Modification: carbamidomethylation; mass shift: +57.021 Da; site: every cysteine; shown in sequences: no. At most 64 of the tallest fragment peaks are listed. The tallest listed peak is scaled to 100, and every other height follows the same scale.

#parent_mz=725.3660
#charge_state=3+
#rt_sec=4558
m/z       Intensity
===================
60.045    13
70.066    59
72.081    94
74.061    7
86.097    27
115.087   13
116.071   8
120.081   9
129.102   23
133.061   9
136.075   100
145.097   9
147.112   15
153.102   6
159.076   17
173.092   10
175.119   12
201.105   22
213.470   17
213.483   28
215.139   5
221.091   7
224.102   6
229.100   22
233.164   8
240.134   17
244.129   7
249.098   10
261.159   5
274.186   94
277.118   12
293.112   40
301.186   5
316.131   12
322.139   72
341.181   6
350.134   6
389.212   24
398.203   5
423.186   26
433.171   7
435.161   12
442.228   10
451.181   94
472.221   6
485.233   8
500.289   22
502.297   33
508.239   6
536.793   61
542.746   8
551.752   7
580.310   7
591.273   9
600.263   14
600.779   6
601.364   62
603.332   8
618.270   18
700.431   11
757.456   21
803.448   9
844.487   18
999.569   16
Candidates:
1. EKASSDPGSVGSPMSGVVIDVR 99%
Molecular formula: C90H152N26O34S | Theoretical neutral mass: 2173.0685 Da | Mass error: +3.5 ppm | Explained intensity: 53% | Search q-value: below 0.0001
Labelled peaks:
  175.119 y1
  274.186 y2
  389.212 y3
  502.297 y4
  601.364 y5
  301.186 y5++
  700.431 y6
  757.456 y7
  844.487 y8
  536.793 y10++
  580.310 y11++
  618.270 b6
  508.239 b11++
  551.752 b12++
  240.134 b2-H2O
  398.203 b4-H2O
  485.233 b5-H2O
  600.263 b6-H2O
  542.746 b12-H2O++
  591.273 b13-H2O++
  159.076 AS internal
  201.105 PM-CO internal
  229.100 PM internal
  244.129 GSV internal
  316.131 SPM internal
  341.181 PGSV internal
  472.221 PMSGV internal
  60.045 imm. S
  70.066 imm. P
  72.081 imm. V
  86.097 imm. L/I

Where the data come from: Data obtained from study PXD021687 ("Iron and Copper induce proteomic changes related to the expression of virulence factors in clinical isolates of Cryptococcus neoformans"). Source organism: Cryptococcus neoformans VNI. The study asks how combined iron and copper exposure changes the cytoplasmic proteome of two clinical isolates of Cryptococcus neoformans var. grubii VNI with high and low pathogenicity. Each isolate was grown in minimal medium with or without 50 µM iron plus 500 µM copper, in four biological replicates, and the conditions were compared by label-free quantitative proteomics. Sample details: strain: clinical isolate 2807 (VNI); material: cytoplasmic protein extract of yeast cells; medium: minimal medium. Protein digestion was performed with trypsin. The peptides were measured on Q Exactive HF.